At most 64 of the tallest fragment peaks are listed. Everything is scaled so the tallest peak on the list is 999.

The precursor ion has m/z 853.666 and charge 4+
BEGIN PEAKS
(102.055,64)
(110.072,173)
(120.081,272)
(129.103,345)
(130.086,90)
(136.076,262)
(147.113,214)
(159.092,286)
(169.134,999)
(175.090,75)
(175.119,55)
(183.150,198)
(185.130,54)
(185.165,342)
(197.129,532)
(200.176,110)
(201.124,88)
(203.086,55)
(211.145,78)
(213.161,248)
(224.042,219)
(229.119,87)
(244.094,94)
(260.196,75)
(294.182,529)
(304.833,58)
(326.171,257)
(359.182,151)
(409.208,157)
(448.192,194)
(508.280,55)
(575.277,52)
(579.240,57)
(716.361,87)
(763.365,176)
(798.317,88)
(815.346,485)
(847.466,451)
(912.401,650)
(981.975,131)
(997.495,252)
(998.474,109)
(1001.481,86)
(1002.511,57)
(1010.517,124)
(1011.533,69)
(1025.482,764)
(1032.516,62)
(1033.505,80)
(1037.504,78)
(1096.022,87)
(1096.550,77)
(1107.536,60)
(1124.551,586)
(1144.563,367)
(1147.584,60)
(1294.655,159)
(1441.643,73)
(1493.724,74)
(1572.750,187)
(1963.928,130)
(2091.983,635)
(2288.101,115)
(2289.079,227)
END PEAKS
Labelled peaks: 102.055 [immonium E], 110.072 [immonium H], 120.081 [immonium F], 129.103 [y1-H2O], 130.086 [y1-NH3], 136.076 [immonium Y], 147.113 [y1], 159.092 [immonium W], 169.134 [int VP-CO], 183.150 [int PI-CO], 185.165 [int IV-CO], 197.129 [int VP], 201.124 [int VE-CO], 211.145 [int PI], 213.161 [int IV], 229.119 [int VE], 244.094 [int NE], 294.182 [y2], 326.171 [int PVE], 409.208 [y3], 448.192 [b7-NH3^2+], 508.280 [y4], 716.361 [b12-H2O^2+], 763.365 [y19^3+], 798.317 [b6-NH3], 815.346 [b6], 847.466 [y7], 912.401 [b7], 981.975 [y16^2+], 1010.517 [y8], 1025.482 [b8], 1096.022 [y18^2+], 1096.550 [a9], 1107.536 [b9-NH3], 1124.551 [b9], 1144.563 [y19^2+], 1147.584 [y9], 1294.655 [y10], 1493.724 [b25-NH3^2+], 1572.750 [y12], 2091.983 [y17], 2288.101 [y19]
Suggested sequence: WFTHNEPIVPVEGGYLYDFHYPNKVDFK, 0.99
Modifications: none
Chemical formula: C165H223N37O43
Monoisotopic mass: 3410.6400 Da
Explained intensity: 83%
Protein's organism: Bacillus subtilis
Neutral mass: 3410.635 Da
Residues the ladder does not order: W1-E6, G13-L16, Y17-D18, P22-K24

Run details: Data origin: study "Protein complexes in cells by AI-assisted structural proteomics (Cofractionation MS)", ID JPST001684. The biological material was derived from Bacillus subtilis subsp. subtilis str. 168. Recorded for this sample: strain: 168. Enzyme: trypsin. Data acquired on Q Exactive.